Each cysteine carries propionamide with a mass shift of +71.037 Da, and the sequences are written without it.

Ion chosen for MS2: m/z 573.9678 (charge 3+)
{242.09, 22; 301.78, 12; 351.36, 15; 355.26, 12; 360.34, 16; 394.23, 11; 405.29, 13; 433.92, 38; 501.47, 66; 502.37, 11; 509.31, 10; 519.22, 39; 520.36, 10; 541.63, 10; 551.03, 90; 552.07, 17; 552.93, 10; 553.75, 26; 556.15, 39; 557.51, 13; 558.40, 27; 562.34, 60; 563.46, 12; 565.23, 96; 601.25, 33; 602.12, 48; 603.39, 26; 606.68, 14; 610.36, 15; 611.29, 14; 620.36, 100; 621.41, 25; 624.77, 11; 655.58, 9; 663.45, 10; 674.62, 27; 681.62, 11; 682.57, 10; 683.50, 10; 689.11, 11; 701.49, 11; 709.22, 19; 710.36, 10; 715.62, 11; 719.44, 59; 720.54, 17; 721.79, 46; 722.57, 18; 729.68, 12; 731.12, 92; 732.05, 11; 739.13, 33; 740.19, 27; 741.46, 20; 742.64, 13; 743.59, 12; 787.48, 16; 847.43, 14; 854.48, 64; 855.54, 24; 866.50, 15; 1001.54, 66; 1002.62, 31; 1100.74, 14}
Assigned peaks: y3 405.29; y4 519.22; y5 620.36; y6 719.44; y6^2+ 360.34; y7 866.50; y7^2+ 433.92; y12^2+ 683.50; b2 242.09; b3 355.26; b7 741.46; b8 854.48; b9 1001.54; b9^2+ 501.47; b10 1100.74; b10^2+ 551.03; b11^2+ 601.25; b13^2+ 709.22; y4 isotope 520.36; y5 isotope 621.41; y6 isotope 720.54; b8 isotope 855.54; b9 isotope 1002.62
Peptide candidates:
  LQLVGDDLFVTNTER (very high)
Formula: C75H122N20O26 | Calculated mass: 1718.8839 Da | Mass error: -1.4 ppm | Cleavages seen: 9 of 14 | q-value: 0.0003 | Protein: Enolase (eno, Q181T5) | Protein positions: 309-323 | Protein's organism: Clostridioides difficile | Observed mass: 1718.882 Da | Stretches of unproven order: L1-Q2, V4-D7, E14-R15

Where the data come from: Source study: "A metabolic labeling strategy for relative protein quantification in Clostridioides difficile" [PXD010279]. The sample was taken from Clostridioides difficile 630. The peptides come from proteins digested with trypsin. Fragmentation was carried out by CID, with LTQ Orbitrap Velos as the instrument. Fragments were measured at unit resolution, so match them within 0.5 m/z.